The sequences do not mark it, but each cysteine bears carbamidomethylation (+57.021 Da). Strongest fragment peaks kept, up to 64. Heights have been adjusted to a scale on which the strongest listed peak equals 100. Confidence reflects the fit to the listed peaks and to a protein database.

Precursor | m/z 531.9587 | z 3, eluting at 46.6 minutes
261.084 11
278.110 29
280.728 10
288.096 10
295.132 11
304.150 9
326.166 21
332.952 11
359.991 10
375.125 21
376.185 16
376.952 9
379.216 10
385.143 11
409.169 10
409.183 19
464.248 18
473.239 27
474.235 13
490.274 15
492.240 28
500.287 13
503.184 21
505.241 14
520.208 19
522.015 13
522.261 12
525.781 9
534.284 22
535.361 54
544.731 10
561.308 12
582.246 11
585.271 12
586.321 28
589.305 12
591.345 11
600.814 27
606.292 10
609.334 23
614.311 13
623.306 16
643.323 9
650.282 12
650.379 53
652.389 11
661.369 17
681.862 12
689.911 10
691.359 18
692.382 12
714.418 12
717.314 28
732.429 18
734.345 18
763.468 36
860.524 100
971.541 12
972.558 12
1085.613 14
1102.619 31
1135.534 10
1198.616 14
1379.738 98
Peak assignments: y4 (535.361), y5 +D (650.379), y6 +I (763.468), y7 +P (860.524), y9 +NQ (1102.619), y11 +YN (1379.738), b4 (492.240), b5 +N (606.292), b6 +Q (734.345), y8-17 (971.541), y9-17 (1085.613), y11-17^2+ (681.862), b4-18 (474.235), b6-17 (717.314), a4 (464.248), int(YN) (278.110), int(IDF) (376.185), int(PIDF) (473.239), int(LYNN) (505.241), int(PIDFL) (586.321), int(PIDFLK) (714.418)
Candidates, best first: {"TLYNNQPIDFLKK": "firm"}
Modifications: none | Share of listed intensity explained: 53% | Cleavages seen: 7 of 12 | Taxon: Homo sapiens | Measured neutral mass: 1592.854 Da | Stretches of unproven order: T1-L2, Y3-N4, F10-K13

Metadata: Species of origin: Homo sapiens. The proteins were cleaved with trypsin.